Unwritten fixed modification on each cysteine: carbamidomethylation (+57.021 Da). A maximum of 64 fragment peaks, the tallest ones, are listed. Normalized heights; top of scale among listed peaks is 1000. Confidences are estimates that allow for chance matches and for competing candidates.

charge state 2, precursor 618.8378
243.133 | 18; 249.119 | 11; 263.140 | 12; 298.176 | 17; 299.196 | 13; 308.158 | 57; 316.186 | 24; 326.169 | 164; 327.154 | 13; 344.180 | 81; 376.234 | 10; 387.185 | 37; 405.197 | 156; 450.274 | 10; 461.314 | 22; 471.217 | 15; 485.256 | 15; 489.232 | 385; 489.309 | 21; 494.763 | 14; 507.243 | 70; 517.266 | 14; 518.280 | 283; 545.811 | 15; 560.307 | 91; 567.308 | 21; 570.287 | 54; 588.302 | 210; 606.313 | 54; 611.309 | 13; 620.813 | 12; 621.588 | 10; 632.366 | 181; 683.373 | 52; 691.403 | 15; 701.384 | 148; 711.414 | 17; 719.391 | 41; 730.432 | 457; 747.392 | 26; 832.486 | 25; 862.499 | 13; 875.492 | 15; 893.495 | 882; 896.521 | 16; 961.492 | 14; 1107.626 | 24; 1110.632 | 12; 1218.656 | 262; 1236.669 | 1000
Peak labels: 405.197 is y3 +EEK, 518.280 is y4 +L, 316.186 is y5^2 +L, 730.432 is y6 +V, 893.495 is y7 +Y, 1107.626 is y8 +K(hib), 344.180 is b2 +EK(hib), 507.243 is b3 +Y, 606.313 is b4 +V, 719.391 is b5 +L, 832.486 is b6 +L, 387.185 is y3-18, 875.492 is y7-18, 326.169 is b2-18, 327.154 is b2-17, 489.232 is b3-18, 588.302 is b4-18, 701.384 is b5-18, 691.403 is a5, 1236.669 is precursor, 243.133 is internal LE, 263.140 is internal YV, 485.256 is internal LLEE, 489.309 is internal YVLL
Candidate sequences:
1. EK(hib)YVLLEEK - fairly high, 90%
Molecular formula: C57H93N11O19; Theoretical neutral mass: 1235.6649 Da; Error: -3.1 ppm; Backbone bonds with an ion: 6 of 8; Protein: Alpha-2-macroglobulin receptor-associated protein (Lrpap1, P55302); Species: Mus musculus; Order not shown by the fragments: E7-K9

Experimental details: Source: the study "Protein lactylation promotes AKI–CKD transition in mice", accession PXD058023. The analysed material came from Mus musculus. The sample: material: kidney. Proteolysis was carried out with trypsin. Acquired on timsTOF Pro. The peak lists were processed by MaxQuant, which moves fragments of known charge to their 1+ m/z.